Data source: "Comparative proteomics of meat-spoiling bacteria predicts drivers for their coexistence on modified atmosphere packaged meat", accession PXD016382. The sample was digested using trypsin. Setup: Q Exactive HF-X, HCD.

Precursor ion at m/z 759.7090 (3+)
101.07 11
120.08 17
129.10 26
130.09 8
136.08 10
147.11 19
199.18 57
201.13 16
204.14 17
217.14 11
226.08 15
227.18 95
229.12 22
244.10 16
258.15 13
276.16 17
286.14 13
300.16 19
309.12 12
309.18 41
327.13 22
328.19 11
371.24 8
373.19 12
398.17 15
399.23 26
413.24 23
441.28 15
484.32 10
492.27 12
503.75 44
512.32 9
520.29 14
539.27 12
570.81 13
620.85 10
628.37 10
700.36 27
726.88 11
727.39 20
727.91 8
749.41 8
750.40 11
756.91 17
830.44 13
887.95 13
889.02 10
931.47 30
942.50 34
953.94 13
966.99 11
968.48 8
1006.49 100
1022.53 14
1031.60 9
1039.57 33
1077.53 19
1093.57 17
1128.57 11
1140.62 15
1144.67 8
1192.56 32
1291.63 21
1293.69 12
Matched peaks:
ion	m/z
y1 +K	147.11
y2 +E	276.16
y10	1039.57
y10^2+	520.29
y11 +T	1140.62
y11^2+	570.81
y13^2+ +C(+57.02)V	700.36
y14^2+ +L	756.91
y15^2+ +F	830.44
y16^2+ +D	887.95
y17^2+ +S	931.47
y18^2+ +A	966.99
b2 +EN	244.10
y1-18	129.10
y1-17	130.09
y2-18	258.15
b2-18	226.08
b3-18	327.13
b4-18	398.17
int LC(+57.02)V	373.19
imm. F	120.08
Putative peptide: ENTASDFLC(+57.02)VTPGIRPAGDEK [99%]
Modifications: carbamidomethylation on C9; Formula: C96H153N27O35S; Calculated monoisotopic mass: 2276.0743 Da; Share of listed intensity explained: 29%; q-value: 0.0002; Protein: Orotidine 5'-phosphate decarboxylase (pyrF, A0AAW9JWQ0); Protein positions: 170-190; Species: Carnobacterium maltaromaticum; Precursor neutral mass: 2276.105 Da; Order not shown by the fragments: E1-N2, C9-V10, P12-D19
Probably mixed in: ILVDAPC(+57.02)SGLGLM(+15.99)R, charge 2, m/z 759.41; its peaks: b2 227.18, b4 441.28, y4 492.27, y9 1006.49, y10 1077.53, y11 1192.56, y12 1291.63